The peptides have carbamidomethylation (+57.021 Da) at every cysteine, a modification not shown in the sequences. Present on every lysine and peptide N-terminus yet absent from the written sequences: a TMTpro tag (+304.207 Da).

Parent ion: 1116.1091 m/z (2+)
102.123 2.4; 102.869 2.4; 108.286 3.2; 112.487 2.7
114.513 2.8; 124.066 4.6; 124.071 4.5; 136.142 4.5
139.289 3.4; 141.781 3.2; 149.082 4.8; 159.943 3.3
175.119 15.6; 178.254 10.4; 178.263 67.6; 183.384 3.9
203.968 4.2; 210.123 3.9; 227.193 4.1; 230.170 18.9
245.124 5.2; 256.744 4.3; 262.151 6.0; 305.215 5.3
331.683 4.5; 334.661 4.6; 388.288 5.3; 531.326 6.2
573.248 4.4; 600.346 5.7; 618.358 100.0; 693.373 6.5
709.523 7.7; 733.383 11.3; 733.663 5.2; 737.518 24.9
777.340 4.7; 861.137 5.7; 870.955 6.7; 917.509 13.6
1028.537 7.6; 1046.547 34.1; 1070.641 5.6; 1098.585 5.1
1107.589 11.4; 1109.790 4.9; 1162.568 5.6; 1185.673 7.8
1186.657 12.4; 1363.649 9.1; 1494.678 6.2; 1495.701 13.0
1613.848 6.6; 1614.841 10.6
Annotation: y(1) 175.119, y(2)-17 245.124, y(2) 262.151, intact tag 305.215, y(5) 531.326, y(6)-18 600.346, y(6) 618.358, b(7)^2+ 693.373, a(1) 709.523, y(7) 733.383, b(1) 737.518, b(11)-17^2+ 870.955, y(9) 917.509, y(10)-18 1028.537, y(10) 1046.547, b(4) 1070.641, p-17^2+ 1107.589, b(5) 1185.673, y(13) 1363.649, y(14) 1494.678, b(9) 1613.848, b(9) isotope 1614.841
Possible identities: {"KMMADEALDSGLVSR": 0.99}
Modified residues: only the fixed ones
Precursor error: +4.0 ppm
Bonds covered: 11 of 14
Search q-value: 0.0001
Organism: Mus musculus
Measured neutral mass: 2230.204 Da

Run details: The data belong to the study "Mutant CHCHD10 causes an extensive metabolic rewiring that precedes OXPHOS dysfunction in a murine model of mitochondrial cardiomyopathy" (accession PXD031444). Sample source (organism): Mus musculus. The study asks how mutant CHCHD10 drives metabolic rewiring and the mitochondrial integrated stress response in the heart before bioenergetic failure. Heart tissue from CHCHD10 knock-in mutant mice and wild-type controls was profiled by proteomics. Experimental condition: material: heart. The digestion used trypsin. Measured on Orbitrap Fusion Lumos (HCD).